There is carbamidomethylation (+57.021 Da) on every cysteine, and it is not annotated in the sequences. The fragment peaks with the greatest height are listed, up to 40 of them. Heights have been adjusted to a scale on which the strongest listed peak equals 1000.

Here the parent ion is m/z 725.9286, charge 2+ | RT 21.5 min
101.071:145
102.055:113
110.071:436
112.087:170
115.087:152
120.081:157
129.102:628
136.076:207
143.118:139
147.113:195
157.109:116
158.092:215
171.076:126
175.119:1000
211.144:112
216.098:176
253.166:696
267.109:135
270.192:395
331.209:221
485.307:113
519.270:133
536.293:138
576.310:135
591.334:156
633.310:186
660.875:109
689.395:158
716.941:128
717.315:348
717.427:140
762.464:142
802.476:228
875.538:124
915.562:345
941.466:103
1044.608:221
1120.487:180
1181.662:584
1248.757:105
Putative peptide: LRHEILLSQSVR
Estimated confidence: confident
Runners-up: n/a
Chemical formula: C63H111N21O18 | Theoretical neutral mass: 1449.8416 Da | Error: +0.7 ppm | Species: Homo sapiens | Order not shown by the fragments: L1-R2, S8-V11
Marked peaks:
101.071:145 Imm-Q
102.055:113 Imm-E
110.071:436 Imm-H
112.087:170 Imm-R-NH3
115.087:152 unassigned
120.081:157 unassigned
129.102:628 unassigned
136.076:207 unassigned
143.118:139 unassigned
147.113:195 unassigned
157.109:116 y(1)-H2O
158.092:215 y(1)-NH3
171.076:126 unassigned
175.119:1000 y(1)
211.144:112 unassigned
216.098:176 internal-SQ
253.166:696 b(2)-NH3
267.109:135 internal-HE
270.192:395 b(2)
331.209:221 unassigned
485.307:113 unassigned
519.270:133 b(4)-NH3
536.293:138 b(4)
576.310:135 y(5)
591.334:156 y(10)++
633.310:186 unassigned
660.875:109 y(11)-NH3++
689.395:158 y(6)
716.941:128 unassigned
717.315:348 unassigned
717.427:140 unassigned
762.464:142 b(6)
802.476:228 y(7)
875.538:124 b(7)
915.562:345 y(8)
941.466:103 unassigned
1044.608:221 y(9)
1120.487:180 unassigned
1181.662:584 y(10)
1248.757:105 unassigned

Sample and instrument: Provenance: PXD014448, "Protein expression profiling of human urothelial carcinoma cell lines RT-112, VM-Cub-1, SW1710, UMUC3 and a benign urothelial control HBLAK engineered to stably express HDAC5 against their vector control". Taxonomy: Homo sapiens. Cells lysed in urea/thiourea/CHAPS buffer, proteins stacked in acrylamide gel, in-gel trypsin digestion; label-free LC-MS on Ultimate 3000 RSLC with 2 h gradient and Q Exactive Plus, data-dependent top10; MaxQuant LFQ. Conditions of this sample: strain: SW1710; material: cultured cells; genotype: empty vector control; health: urothelial carcinoma; medium: DMEM GlutaMAX with 10% fetal calf serum. Digestion protease: trypsin. Fragmented using HCD.